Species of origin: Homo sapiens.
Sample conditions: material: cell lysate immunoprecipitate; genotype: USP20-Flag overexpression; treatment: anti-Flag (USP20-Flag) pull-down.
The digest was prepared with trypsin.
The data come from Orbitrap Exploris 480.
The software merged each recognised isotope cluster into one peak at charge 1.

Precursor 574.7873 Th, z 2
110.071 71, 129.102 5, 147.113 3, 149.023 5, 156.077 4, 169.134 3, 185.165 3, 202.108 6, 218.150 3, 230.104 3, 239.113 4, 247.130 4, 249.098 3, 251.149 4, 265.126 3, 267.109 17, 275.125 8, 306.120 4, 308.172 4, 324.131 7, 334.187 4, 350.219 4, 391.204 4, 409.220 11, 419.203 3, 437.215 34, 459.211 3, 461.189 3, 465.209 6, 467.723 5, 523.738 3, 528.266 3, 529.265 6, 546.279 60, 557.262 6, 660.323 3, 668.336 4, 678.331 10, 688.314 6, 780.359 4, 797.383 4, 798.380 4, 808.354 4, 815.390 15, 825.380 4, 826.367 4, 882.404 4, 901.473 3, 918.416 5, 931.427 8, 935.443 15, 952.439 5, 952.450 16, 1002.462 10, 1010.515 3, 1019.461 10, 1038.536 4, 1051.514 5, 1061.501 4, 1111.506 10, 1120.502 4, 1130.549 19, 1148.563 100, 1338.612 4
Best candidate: PVHHHEGHAK
Estimated probability: 99%
Monoisotopic mass: 1147.5635 Da | Precursor error: -3.0 ppm | Share of listed intensity explained: 47% | Bonds covered: 6 of 9 | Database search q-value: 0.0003 | Organism: Homo sapiens | Measured neutral mass: 1147.560 Da | Termini: one end was not made by the enzyme | Residues whose order the peaks leave open: H5-H8
Assigned peaks: 1148.563 = precursor; 110.071 = immonium H; 952.450 = y8; 815.390 = y7; 1002.462 = b9; 678.331 = y6; 931.427 = b8; 324.131 = internal HEG; 467.723 = y8-H2O 2+; 129.102 = y1-H2O; 1051.514 = y9; 798.380 = y7-H2O 13C; 797.383 = y7-H2O; 334.187 = b3; 306.120 = internal HEG-H2O; 218.150 = y2; 169.134 = a2; 461.189 = internal HHEG; 147.113 = y1; 660.323 = y6-H2O